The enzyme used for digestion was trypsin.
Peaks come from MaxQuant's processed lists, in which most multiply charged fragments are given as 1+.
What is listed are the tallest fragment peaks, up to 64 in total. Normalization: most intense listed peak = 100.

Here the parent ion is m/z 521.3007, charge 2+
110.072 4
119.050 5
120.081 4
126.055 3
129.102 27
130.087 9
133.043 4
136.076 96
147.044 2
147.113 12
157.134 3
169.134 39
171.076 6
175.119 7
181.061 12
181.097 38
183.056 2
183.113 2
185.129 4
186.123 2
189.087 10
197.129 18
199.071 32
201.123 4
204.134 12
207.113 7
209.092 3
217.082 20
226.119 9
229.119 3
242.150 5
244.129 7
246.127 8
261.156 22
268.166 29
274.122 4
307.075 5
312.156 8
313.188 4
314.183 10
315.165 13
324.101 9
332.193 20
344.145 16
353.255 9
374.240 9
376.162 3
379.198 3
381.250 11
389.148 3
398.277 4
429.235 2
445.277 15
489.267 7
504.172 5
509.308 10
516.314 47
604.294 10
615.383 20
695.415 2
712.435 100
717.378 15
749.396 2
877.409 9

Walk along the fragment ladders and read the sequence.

The precursor is at m/z 521.3007, its charge is 2+, and its neutral mass is 1040.587 Da.

From a start of water plus a proton (19.018), the y ions read from the C-terminal end:
y1 147.113: +128.095 = K
y2 204.134: +57.021 = G
y3 332.193: +128.059 = Q
y4 445.277: +113.084 = L/I
y5 516.314: +71.037 = A
y6 615.383: +99.069 = V
y7 712.435: +97.052 = P
Intact peptide (MH+) less the final y ion: 329.16 = unidentified residues

Sequence with mass gaps: {329.16}PVALQGK. Each L may be isoleucine.

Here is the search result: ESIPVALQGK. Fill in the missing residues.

Gap 329.16 -> ESI (329.159)
The peptide's calculated mass is 1040.587 Da.

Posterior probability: 99%
Explained peaks:
| m/z | ion |
|---|---|
| 147.113 | y(1) |
| 204.134 | y(2) |
| 332.193 | y(3) |
| 445.277 | y(4) |
| 516.314 | y(5) |
| 615.383 | y(6) |
| 712.435 | y(7) |
| 217.082 | b(2) |
| 129.102 | y(1)-H2O |
| 130.087 | y(1)-NH3 |
| 186.123 | y(2)-H2O |
| 314.183 | y(3)-H2O |
| 315.165 | y(3)-NH3 |
| 695.415 | y(7)-NH3 |
| 199.071 | b(2)-H2O |
| 312.156 | b(3)-H2O |
| 189.087 | a(2) |
| 268.166 | int PVA |
| 313.188 | int ALQ |
| 381.250 | int IPVA |
| 509.308 | int PVALQ |